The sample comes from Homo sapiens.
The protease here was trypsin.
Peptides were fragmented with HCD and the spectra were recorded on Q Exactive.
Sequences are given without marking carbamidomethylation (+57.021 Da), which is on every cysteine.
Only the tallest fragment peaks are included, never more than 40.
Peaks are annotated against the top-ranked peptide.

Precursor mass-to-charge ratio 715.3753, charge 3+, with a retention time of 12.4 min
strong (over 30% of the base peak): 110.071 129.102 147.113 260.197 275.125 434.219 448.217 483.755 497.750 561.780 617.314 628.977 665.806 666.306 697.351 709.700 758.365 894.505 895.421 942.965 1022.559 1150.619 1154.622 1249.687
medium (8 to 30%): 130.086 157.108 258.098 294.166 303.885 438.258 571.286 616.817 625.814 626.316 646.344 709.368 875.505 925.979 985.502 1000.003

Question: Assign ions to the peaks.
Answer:
110.071: immonium H
129.102: y1-H2O
130.086: y1-NH3
147.113: y1
260.197: y2
294.166: b2
448.217: b7^2+
497.750: b8^2+
561.780: b9^2+
625.814: b10^2+
626.316: b10^2+ isotope
709.368: prec-H2O^3+
709.700: prec-NH3^3+
758.365: b6
894.505: y7
895.421: b7
925.979: y15^2+
942.965: b15^2+
985.502: y16-H2O^2+
1022.559: y8
1150.619: y9
1249.687: y10

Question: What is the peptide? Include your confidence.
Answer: {"RHPHTEHVQQTFRTEIK": "99%"}

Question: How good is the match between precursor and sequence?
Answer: With a calculated m/z of 715.3751, the error comes to +0.3 ppm.